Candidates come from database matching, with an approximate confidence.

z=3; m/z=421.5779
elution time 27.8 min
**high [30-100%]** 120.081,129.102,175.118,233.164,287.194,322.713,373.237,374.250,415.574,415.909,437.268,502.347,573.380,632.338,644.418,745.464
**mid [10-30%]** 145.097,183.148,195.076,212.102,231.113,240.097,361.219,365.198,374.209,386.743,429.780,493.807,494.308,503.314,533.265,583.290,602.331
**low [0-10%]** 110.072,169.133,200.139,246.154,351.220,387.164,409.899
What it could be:
- QEFLTAAKKAR, 99%
Molecular formula: C56H95N17O16; Calculated mass: 1261.7143 Da; Explained intensity: 60%; Protein: Calmodulin-like protein 5 (CALML5, Q9NZT1); Protein's organism: Homo sapiens; Precursor neutral mass: 1261.712 Da; Residues whose order the peaks leave open: Q1-E2
Fragment assignments:
- 120.08: imm. F
- 175.12: y1
- 200.14: AK internal
- 240.10: b2-H2O
- 246.15: y2
- 287.19: y5^2
- 322.71: y6^2
- 373.24: y7^2
- 374.25: y3
- 387.16: b3-H2O
- 415.57: prec-H2O^3
- 415.91: prec-H2O^3 iso1
- 429.78: y8^2
- 494.31: y9-H2O^2
- 502.35: y4
- 503.31: y9^2
- 573.38: y5
- 644.42: y6
- 745.46: y7

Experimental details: Sample species: Homo sapiens. The data were collected using HCD fragmentation.